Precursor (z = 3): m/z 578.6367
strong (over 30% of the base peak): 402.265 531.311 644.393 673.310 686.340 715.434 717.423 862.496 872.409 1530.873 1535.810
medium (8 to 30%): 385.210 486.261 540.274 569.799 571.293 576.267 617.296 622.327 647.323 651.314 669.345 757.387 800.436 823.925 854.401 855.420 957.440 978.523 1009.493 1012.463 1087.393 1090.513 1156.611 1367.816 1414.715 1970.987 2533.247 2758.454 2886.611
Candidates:
- AQTKEQADFALEALAK	low
- AQTKEQADFAIEALAK	low
The I/L forms fit the peaks equally well.
Neutral mass: 1732.888 Da
Assigned peaks for the first candidate: y4 at 402.265; y5 at 531.311; b5-H2O at 540.274; y6 at 644.393; b6 at 686.340; y7 at 715.434; b7 at 757.387; b8-H2O at 854.401; y8 at 862.496; b8 at 872.409; b10 at 1090.513

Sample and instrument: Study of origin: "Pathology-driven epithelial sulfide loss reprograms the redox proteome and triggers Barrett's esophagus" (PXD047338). Sample from Homo sapiens. Enzyme: trypsin. Data acquired on timsTOF Pro 2.